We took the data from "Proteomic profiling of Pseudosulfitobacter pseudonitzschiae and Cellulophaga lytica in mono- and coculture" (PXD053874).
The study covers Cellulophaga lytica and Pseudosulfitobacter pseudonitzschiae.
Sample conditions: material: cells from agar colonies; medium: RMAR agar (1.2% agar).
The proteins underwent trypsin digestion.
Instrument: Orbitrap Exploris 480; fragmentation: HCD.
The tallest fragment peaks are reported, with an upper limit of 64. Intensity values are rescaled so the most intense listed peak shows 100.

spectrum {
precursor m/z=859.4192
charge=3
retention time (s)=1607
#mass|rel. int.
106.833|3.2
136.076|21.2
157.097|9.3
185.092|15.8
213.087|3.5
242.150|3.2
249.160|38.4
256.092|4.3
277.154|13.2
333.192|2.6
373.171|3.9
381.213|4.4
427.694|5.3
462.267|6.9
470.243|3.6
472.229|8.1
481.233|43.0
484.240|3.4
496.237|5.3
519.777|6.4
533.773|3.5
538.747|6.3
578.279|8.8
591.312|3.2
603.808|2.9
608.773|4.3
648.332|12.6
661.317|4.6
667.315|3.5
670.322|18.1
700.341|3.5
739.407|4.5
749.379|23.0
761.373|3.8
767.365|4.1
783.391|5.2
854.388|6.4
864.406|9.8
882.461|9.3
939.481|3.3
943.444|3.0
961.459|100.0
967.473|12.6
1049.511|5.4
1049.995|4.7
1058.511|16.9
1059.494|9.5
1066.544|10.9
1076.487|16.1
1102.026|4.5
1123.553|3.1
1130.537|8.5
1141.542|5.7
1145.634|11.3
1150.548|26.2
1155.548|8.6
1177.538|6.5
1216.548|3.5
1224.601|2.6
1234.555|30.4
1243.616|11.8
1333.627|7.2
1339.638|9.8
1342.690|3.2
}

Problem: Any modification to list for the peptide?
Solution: Nope.

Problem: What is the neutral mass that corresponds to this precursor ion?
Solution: 2575.236 Da, found by subtracting 1.00728 from the m/z and multiplying the difference by 3.

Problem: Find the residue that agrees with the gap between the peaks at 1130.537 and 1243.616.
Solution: The observed gap, 113.079, agrees with the residue mass of leucine or isoleucine (L/I), 113.084.

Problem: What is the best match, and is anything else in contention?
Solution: YLPSPVDKDDIVGTDPDTGESVTR
Confidence: confident
Competing matches: none found

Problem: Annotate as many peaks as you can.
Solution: {"462.267": "y4", "591.312": "y5", "648.332": "y6", "749.379": "y7", "864.406": "y8", "961.459": "y9", "481.233": "y9^2", "1076.487": "y10", "538.747": "y10^2", "1177.538": "y11", "1234.555": "y12", "1333.627": "y13", "667.315": "y13^2", "1058.511": "y20^2", "1102.026": "y21^2", "1150.548": "y22^2", "767.365": "y22^3", "277.154": "b2", "1130.537": "b10", "1243.616": "b11", "1342.690": "b12", "943.444": "y9-H2O", "472.229": "y9-H2O^2", "1216.548": "y12-H2O", "608.773": "y12-H2O^2", "1049.995": "y20-NH3^2", "1141.542": "y22-H2O^2", "249.160": "a2", "157.097": "internal-VG", "185.092": "internal-PS", "213.087": "internal-DP", "373.171": "internal-VGTD", "381.213": "internal-PSPV", "496.237": "internal-PSPVD", "136.076": "immonium Y"}